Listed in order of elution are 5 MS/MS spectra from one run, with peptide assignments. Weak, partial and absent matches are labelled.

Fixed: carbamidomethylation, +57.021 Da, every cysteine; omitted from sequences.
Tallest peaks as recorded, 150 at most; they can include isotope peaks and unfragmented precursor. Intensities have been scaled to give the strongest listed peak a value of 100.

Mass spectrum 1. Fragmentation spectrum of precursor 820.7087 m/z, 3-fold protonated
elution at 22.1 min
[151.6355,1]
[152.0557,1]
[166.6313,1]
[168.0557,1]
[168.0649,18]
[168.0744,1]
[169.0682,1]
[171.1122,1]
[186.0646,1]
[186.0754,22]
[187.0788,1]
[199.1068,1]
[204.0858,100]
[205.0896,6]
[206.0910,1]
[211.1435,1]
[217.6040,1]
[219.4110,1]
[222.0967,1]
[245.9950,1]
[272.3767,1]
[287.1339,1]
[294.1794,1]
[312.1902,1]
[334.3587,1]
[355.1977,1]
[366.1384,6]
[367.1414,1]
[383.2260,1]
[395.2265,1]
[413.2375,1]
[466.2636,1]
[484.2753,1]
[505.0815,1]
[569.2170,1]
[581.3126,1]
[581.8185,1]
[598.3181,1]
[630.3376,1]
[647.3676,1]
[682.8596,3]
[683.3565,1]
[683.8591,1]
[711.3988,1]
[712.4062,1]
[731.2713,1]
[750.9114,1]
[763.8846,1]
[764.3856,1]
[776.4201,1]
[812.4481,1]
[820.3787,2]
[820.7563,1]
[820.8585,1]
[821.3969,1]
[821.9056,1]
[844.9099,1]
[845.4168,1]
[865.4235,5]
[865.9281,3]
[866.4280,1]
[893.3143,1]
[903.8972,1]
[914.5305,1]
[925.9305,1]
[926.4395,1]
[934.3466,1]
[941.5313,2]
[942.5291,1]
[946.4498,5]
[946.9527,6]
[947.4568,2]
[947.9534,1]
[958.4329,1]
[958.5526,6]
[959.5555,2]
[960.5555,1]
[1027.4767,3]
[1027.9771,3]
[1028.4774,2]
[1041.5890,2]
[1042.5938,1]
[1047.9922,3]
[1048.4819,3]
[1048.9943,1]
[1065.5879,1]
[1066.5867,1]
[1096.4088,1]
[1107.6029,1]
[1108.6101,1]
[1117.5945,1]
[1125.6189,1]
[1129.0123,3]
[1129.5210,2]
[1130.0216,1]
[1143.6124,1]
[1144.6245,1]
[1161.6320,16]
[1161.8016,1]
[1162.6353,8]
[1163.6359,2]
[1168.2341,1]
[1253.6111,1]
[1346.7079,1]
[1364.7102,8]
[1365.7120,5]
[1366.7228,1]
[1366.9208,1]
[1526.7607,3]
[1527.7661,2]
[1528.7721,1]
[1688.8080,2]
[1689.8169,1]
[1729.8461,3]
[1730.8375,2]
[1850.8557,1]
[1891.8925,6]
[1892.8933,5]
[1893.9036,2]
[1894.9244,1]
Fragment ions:
m/z 168.06: ox HexNAc-2H2O
m/z 169.07: ox HexNAc-2H2O isotope
m/z 186.08: ox HexNAc-H2O
m/z 187.08: ox HexNAc-H2O isotope
m/z 204.09: ox HexNAc
m/z 205.09: ox HexNAc isotope
m/z 206.09: ox HexNAc 2nd isotope
m/z 211.14: int(PL)
m/z 287.13: int(TAN)
m/z 312.19: b3
m/z 366.14: ox HexHexNAc
m/z 367.14: ox HexHexNAc isotope
m/z 383.23: int(PLTA)
m/z 598.32: b6
m/z 682.86: Y2²⁺
m/z 683.36: Y2²⁺ isotope
m/z 683.86: Y2²⁺ 2nd isotope
m/z 711.40: b7
m/z 712.41: b7 isotope
m/z 844.91: Y4²⁺
m/z 845.42: Y4²⁺ isotope
m/z 958.55: Y0
m/z 959.56: Y0 isotope
m/z 960.56: Y0 2nd isotope
m/z 1161.63: Y1
m/z 1162.64: Y1 isotope
m/z 1163.64: Y1 2nd isotope
m/z 1364.71: Y2
m/z 1365.71: Y2 isotope
m/z 1366.72: Y2 2nd isotope
m/z 1526.76: Y3
m/z 1527.77: Y3 isotope
m/z 1528.77: Y3 2nd isotope
m/z 1688.81: Y4
m/z 1689.82: Y4 isotope
Peptide call: TPLTAN[+1501.5553]ITK
Match confidence: strong

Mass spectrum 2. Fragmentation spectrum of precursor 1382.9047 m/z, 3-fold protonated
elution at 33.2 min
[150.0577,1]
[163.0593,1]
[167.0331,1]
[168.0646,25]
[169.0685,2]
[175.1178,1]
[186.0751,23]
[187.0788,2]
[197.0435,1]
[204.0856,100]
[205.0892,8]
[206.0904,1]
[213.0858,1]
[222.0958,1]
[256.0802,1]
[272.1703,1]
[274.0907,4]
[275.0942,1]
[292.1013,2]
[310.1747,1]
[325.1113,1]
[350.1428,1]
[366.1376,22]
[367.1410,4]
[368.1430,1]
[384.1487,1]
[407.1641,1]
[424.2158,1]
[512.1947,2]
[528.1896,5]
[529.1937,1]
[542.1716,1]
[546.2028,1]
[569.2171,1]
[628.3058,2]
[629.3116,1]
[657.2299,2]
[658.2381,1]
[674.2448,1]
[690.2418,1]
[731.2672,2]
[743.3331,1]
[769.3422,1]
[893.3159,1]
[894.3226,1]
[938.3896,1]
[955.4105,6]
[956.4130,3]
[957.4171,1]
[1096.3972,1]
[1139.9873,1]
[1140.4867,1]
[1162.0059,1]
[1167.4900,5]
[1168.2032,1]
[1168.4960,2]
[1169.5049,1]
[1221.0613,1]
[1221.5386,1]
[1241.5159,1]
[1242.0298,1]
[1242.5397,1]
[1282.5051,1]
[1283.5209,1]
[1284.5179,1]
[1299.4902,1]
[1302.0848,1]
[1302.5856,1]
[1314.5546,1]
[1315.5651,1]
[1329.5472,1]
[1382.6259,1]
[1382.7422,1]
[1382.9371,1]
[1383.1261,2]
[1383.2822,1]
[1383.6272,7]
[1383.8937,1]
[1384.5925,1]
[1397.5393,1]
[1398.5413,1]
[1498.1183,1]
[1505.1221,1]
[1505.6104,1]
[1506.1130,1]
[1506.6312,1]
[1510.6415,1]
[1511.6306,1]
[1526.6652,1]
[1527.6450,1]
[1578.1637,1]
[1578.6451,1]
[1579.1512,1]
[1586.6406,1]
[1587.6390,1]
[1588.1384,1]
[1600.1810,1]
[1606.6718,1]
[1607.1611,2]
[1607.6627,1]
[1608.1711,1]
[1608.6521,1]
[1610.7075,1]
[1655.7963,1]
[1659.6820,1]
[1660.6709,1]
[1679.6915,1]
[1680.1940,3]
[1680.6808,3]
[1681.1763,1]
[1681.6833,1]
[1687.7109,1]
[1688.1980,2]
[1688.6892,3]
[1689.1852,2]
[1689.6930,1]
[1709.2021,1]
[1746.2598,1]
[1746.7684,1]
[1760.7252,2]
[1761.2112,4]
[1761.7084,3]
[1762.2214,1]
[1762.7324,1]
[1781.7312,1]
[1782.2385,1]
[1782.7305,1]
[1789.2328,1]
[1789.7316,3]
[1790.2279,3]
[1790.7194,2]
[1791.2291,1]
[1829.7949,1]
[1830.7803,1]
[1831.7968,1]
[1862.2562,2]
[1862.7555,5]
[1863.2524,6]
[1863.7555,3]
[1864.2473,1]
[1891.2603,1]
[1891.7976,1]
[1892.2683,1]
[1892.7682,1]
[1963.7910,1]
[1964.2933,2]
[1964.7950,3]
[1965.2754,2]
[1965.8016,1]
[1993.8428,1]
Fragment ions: nothing assigned
Peptide call: unidentified

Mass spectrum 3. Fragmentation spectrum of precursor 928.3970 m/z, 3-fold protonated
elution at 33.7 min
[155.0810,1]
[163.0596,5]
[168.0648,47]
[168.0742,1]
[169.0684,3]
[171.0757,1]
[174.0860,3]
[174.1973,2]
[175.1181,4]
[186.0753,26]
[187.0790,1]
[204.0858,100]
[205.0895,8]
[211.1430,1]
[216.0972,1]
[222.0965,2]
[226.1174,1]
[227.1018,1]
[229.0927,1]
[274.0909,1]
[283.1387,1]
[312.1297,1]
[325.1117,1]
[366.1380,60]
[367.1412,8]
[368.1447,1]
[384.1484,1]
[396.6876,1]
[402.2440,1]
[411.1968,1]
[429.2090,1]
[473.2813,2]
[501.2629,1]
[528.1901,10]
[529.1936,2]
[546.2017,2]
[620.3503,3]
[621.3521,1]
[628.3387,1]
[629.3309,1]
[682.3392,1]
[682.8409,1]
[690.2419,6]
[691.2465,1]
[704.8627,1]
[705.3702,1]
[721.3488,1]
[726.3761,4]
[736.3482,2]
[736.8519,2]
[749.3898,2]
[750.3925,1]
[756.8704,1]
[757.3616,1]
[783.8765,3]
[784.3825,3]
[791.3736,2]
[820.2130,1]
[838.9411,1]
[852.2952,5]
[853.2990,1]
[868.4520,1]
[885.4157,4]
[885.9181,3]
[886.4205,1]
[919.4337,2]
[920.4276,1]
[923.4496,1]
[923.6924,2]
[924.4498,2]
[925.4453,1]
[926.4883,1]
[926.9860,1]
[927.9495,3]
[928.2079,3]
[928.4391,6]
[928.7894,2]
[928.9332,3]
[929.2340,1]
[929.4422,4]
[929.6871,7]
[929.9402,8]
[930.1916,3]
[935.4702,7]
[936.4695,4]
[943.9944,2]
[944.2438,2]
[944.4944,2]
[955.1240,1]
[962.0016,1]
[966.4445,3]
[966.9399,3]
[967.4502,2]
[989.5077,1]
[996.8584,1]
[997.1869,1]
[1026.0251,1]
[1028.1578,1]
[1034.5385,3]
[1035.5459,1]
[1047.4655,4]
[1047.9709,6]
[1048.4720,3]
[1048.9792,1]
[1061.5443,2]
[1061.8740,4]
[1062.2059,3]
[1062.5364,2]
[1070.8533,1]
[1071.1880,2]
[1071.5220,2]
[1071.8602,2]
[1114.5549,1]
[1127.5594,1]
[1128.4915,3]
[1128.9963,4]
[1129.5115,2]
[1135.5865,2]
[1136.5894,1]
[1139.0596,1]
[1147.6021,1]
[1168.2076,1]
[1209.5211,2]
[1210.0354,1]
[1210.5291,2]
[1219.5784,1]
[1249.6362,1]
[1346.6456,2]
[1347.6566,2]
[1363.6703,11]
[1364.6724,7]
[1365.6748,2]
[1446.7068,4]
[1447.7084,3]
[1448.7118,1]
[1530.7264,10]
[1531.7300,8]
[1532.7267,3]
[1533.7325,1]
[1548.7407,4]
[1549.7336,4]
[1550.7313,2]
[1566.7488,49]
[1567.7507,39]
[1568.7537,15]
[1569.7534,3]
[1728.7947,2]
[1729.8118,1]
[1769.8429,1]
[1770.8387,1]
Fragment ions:
m/z 168.06: ox HexNAc-2H2O
m/z 169.07: ox HexNAc-2H2O isotope
m/z 175.12: y1
m/z 186.08: ox HexNAc-H2O
m/z 187.08: ox HexNAc-H2O isotope
m/z 204.09: ox HexNAc
m/z 205.09: ox HexNAc isotope
m/z 216.10: int(NT)
m/z 229.09: b2
m/z 312.13: b3-H2O
m/z 366.14: ox HexHexNAc
m/z 367.14: ox HexHexNAc isotope
m/z 368.14: ox HexHexNAc 2nd isotope
m/z 411.20: b4-H2O
m/z 429.21: b4
m/z 473.28: y4
m/z 528.19: ox Hex2HexNAc
m/z 529.19: ox Hex2HexNAc isotope
m/z 620.35: y5
m/z 621.35: y5 isotope
m/z 682.34: Y0²⁺
m/z 682.84: Y0²⁺ isotope
m/z 749.39: y6
m/z 750.39: y6 isotope
m/z 783.88: Y1²⁺
m/z 784.38: Y1²⁺ isotope
m/z 885.42: Y2²⁺
m/z 885.92: Y2²⁺ isotope
m/z 886.42: Y2²⁺ 2nd isotope
m/z 935.47: y7
m/z 936.47: y7 isotope
m/z 966.44: Y3²⁺
m/z 966.94: Y3²⁺ isotope
m/z 967.45: Y3²⁺ 2nd isotope
m/z 1034.54: y8
m/z 1035.55: y8 isotope
m/z 1047.47: Y4²⁺
m/z 1047.97: Y4²⁺ isotope
m/z 1048.47: Y4²⁺ 2nd isotope
m/z 1048.98: Y4²⁺ 3rd isotope
m/z 1128.49: Y5²⁺
m/z 1129.00: Y5²⁺ isotope
m/z 1135.59: y9
m/z 1136.59: y9 isotope
m/z 1363.67: Y0
m/z 1364.67: Y0 isotope
m/z 1365.67: Y0 2nd isotope
m/z 1566.75: Y1
m/z 1567.75: Y1 isotope
m/z 1568.75: Y1 2nd isotope
m/z 1569.75: Y1 3rd isotope
m/z 1769.84: Y2
m/z 1770.84: Y2 isotope
Peptide call: N[+1419.5022]NTVWEFANIR
Match confidence: strong

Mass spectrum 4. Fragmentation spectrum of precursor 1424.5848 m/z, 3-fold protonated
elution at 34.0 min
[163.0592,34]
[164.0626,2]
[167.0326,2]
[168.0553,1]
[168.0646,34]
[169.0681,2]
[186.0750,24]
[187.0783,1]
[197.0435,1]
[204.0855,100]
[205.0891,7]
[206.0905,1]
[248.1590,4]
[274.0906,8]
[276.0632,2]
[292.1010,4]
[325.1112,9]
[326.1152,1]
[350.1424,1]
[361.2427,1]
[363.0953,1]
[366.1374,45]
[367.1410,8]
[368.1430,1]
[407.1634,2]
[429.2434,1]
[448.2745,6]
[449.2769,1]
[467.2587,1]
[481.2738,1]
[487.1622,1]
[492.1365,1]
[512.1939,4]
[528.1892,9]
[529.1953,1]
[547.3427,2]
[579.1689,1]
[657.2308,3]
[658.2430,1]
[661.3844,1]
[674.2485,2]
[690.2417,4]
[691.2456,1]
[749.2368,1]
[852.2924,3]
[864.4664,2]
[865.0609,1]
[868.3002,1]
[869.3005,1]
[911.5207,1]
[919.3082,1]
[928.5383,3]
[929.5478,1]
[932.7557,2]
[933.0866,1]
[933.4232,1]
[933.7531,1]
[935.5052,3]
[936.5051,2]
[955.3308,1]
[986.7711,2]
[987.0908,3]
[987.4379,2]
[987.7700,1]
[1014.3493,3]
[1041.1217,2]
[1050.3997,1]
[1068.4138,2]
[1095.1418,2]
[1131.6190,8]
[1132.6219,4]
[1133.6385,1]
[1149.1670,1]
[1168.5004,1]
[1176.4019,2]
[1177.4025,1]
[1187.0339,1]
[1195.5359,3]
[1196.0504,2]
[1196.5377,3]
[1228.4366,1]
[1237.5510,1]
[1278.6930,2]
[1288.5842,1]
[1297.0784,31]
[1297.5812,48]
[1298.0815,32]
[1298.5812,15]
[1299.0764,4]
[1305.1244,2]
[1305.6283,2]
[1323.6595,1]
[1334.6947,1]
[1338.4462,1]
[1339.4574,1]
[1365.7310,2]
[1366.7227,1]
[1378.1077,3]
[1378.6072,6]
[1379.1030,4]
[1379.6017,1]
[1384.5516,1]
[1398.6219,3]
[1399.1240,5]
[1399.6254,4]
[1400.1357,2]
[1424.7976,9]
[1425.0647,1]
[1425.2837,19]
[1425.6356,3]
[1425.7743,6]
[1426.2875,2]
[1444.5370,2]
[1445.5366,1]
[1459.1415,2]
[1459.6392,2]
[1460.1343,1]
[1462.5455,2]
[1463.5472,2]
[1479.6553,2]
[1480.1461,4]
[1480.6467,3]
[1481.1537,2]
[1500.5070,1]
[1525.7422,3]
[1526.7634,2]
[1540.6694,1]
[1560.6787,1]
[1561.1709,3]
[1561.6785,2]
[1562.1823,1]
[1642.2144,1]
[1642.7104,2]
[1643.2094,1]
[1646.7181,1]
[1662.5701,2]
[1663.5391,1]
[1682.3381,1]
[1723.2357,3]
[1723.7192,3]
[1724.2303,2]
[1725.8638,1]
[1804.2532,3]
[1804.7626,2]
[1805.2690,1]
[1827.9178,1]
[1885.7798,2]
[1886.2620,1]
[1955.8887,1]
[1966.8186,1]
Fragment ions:
m/z 168.06: ox HexNAc-2H2O
m/z 169.07: ox HexNAc-2H2O isotope
m/z 186.08: ox HexNAc-H2O
m/z 187.08: ox HexNAc-H2O isotope
m/z 204.09: ox HexNAc
m/z 205.09: ox HexNAc isotope
m/z 206.09: ox HexNAc 2nd isotope
m/z 248.16: y2
m/z 274.09: ox NeuAc-H2O
m/z 276.06: int(DC)
m/z 292.10: ox NeuAc
m/z 361.24: y3
m/z 363.10: int(CDS)
m/z 366.14: ox HexHexNAc
m/z 367.14: ox HexHexNAc isotope
m/z 368.14: ox HexHexNAc 2nd isotope
m/z 448.27: y4
m/z 449.28: y4 isotope
m/z 481.27: int(PVANV)
m/z 492.14: b4
m/z 512.19: ox HexHexNAcFuc
m/z 528.19: ox Hex2HexNAc
m/z 529.20: ox Hex2HexNAc isotope
m/z 547.34: y5
m/z 579.17: b5
m/z 657.23: ox HexHexNAcNeuAc
m/z 749.24: b7-H2O
m/z 868.30: b8
m/z 869.30: b8 isotope
m/z 911.52: y9-NH3
m/z 928.54: y9
m/z 929.55: y9 isotope
m/z 932.76: Y2³⁺
m/z 933.09: Y2³⁺ isotope
m/z 933.42: Y2³⁺ 2nd isotope
m/z 933.75: Y2³⁺ 3rd isotope
m/z 955.33: b9
m/z 986.77: Y3³⁺
m/z 1050.40: b10-H2O
m/z 1068.41: b10
m/z 1195.54: Y0²⁺
m/z 1228.44: b11
m/z 1297.08: Y1²⁺
m/z 1297.58: Y1²⁺ isotope
m/z 1298.08: Y1²⁺ 2nd isotope
m/z 1298.58: Y1²⁺ 3rd isotope
m/z 1398.62: Y2²⁺
m/z 1399.12: Y2²⁺ isotope
m/z 1399.63: Y2²⁺ 2nd isotope
m/z 1400.14: Y2²⁺ 3rd isotope
m/z 1444.54: b13-H2O
m/z 1445.54: b13-H2O isotope
m/z 1462.55: b13
m/z 1463.55: b13 isotope
m/z 1479.66: Y3²⁺
m/z 1480.15: Y3²⁺ isotope
m/z 1480.65: Y3²⁺ 2nd isotope
m/z 1481.15: Y3²⁺ 3rd isotope
m/z 1560.68: Y4²⁺
m/z 1561.17: Y4²⁺ isotope
m/z 1561.68: Y4²⁺ 2nd isotope
m/z 1562.18: Y4²⁺ 3rd isotope
Peptide call: TDCDSSTTSLCSFPVANVSLTK plus an N-glycan near 1882 Da; its composition is open
Match confidence: strong

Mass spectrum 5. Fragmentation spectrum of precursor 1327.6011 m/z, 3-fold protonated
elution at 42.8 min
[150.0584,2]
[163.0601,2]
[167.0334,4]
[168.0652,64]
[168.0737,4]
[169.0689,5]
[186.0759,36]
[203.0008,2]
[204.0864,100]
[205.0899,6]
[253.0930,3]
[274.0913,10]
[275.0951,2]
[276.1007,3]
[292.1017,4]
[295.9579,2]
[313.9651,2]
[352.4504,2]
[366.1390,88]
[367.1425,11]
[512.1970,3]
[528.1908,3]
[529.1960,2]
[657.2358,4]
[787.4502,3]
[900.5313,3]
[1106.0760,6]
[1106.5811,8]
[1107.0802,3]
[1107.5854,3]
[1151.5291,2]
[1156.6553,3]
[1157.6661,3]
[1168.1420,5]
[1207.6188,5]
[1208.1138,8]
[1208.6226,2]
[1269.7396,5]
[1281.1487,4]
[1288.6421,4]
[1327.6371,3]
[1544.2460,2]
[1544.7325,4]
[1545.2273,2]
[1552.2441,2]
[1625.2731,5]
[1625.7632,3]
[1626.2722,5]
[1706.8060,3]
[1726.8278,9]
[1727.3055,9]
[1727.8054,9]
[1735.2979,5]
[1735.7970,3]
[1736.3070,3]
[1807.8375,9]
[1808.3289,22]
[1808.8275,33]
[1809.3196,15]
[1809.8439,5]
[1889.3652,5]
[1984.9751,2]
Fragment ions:
m/z 168.07: ox HexNAc-2H2O
m/z 169.07: ox HexNAc-2H2O isotope
m/z 186.08: ox HexNAc-H2O
m/z 204.09: ox HexNAc
m/z 205.09: ox HexNAc isotope
m/z 253.09: b2
m/z 366.14: ox HexHexNAc
m/z 367.14: ox HexHexNAc isotope
m/z 512.20: ox HexHexNAcFuc
m/z 528.19: ox Hex2HexNAc
m/z 787.45: y7
m/z 900.53: y8
m/z 1106.08: Y1²⁺
m/z 1106.58: Y1²⁺ isotope
m/z 1107.08: Y1²⁺ 2nd isotope
m/z 1107.59: Y1²⁺ 3rd isotope
m/z 1156.66: y10
m/z 1157.67: y10 isotope
m/z 1207.62: Y2²⁺
m/z 1208.11: Y2²⁺ isotope
m/z 1208.62: Y2²⁺ 2nd isotope
m/z 1269.74: y11
m/z 1288.64: Y3²⁺
Peptide call: DHNATSILQQLPLLSAMR plus an N-glycan near 1972 Da; its composition is open, taking the precursor as the M+1 isotope peak
Match confidence: strong

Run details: Protease for the digest: trypsin. The spectra were recorded with HCD fragmentation.